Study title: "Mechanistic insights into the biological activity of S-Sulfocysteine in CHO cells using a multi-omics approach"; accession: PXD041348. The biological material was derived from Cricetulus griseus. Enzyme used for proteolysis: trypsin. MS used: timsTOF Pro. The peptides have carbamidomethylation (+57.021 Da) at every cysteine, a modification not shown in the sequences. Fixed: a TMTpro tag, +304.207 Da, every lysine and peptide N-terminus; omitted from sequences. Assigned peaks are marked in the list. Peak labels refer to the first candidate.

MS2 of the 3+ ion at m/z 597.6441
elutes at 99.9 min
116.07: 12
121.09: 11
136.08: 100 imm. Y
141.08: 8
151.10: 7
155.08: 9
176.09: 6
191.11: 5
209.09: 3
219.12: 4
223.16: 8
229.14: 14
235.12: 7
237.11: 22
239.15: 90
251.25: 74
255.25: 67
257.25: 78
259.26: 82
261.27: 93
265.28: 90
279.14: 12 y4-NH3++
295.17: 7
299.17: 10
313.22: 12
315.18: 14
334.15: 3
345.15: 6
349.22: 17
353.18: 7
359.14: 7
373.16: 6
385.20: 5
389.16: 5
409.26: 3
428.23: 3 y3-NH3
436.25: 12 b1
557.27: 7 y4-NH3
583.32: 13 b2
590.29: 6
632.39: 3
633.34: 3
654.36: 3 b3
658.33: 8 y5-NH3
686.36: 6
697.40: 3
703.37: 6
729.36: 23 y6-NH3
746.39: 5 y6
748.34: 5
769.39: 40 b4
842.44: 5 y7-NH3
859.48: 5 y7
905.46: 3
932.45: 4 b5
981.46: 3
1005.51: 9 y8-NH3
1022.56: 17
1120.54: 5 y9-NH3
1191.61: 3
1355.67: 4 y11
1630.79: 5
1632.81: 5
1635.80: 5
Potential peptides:
  MFADYLATENRR [0.99]
Formula: C72[13C]7H124N20[15N]2O23S; Monoisotopic mass: 1789.9106 Da; Error: -0.1 ppm; Matched intensity: 23%; Observed mass: 1789.910 Da